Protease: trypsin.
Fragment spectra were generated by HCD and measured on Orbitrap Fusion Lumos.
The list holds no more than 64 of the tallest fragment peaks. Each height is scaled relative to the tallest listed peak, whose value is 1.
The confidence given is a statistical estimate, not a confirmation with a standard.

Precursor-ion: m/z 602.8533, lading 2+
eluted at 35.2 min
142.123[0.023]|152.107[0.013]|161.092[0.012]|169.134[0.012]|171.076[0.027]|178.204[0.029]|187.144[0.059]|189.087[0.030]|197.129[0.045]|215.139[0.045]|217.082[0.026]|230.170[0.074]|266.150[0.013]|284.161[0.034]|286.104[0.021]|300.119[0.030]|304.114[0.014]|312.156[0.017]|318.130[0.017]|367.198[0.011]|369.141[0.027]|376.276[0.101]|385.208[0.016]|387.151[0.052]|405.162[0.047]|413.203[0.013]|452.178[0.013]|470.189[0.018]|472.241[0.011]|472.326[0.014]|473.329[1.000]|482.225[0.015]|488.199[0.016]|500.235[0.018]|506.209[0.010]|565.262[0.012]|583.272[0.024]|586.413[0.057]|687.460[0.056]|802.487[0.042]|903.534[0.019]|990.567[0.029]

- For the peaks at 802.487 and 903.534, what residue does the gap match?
  Here the gap is 101.047, a match for threonine (T) with its residue mass of 101.048.

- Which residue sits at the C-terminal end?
  K, that is, lysine.

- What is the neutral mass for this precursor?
  Evaluating 2 × (m/z − 1.00728) gives 1203.692 Da.

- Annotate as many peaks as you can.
  376.276 -> y1 +K(+229.16); 473.329 -> y2 +P; 586.413 -> y3 +I; 687.460 -> y4 +T; 802.487 -> y5 +D; 903.534 -> y6 +T; 990.567 -> y7 +S; 215.139 -> b2 +LT; 197.129 -> b2-18; 284.161 -> b3-18; 385.208 -> b4-18; 500.235 -> b5-18; 187.144 -> a2; 161.092 -> TS-28 internal; 171.076 -> TS-18 internal; 189.087 -> TS internal; 217.082 -> TD internal; 286.104 -> STD-18 internal; 300.119 -> TDT-18 internal; 304.114 -> STD internal; 318.130 -> TDT internal; 405.162 -> TSTD internal; 230.170 -> whole tag

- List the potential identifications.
  1. LTSTDTIPK(+229.16) 99%

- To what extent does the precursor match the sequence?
  Error +0.6 ppm vs. calculated m/z 602.8530.